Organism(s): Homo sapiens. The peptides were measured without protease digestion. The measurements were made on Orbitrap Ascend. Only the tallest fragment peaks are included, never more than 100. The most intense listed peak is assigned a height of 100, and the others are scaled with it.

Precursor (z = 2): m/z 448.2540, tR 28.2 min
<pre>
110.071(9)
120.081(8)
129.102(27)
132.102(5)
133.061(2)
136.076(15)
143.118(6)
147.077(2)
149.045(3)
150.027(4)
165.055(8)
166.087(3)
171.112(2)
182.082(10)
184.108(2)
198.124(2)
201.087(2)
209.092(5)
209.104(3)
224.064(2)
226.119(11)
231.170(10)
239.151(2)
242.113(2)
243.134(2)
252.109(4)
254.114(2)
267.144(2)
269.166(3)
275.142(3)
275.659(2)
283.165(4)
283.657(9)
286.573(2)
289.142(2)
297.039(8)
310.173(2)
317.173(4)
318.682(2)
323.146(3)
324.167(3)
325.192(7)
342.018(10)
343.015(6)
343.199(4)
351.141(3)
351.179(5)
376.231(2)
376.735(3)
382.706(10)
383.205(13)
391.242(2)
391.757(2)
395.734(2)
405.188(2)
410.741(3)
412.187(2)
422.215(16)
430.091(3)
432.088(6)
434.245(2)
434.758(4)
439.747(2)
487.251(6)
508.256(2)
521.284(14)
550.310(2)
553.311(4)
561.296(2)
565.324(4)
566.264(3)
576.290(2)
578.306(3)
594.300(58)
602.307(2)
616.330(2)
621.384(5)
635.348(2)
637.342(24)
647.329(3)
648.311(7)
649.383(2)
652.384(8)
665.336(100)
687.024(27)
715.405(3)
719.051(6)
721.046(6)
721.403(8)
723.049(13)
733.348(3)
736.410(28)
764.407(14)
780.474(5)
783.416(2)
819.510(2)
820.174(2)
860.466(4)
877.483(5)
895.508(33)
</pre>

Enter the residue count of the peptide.
It contains 8 residues.

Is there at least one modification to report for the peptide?
The answer is no.

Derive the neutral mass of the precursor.
First m/z − 1.00728, then × 2: 894.493 Da.

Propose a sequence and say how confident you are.
DKVNHAVL 0.99

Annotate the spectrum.
mz,ion
110.07,immonium H
132.10,y1
226.12,b2-H2O
231.17,y2
289.14,b5-NH3++
323.15,NHA internal
324.17,b6-H2O++
325.19,b3-H2O
343.20,b3
351.18,VNH internal
382.71,b7++
422.22,VNHA internal
553.31,y5
576.29,b5-H2O
594.30,b5
635.35,y6-NH3
637.34,a6
647.33,b6-H2O
648.31,b6-NH3
652.38,y6
665.34,b6
736.41,a7
764.41,b7
780.47,y7

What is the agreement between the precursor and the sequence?
m/z calculated: 448.2534. Resulting error: +1.3 ppm.

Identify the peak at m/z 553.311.
m/z 553.311 is y5: the last 5 residues (NHAVL), charge 1+.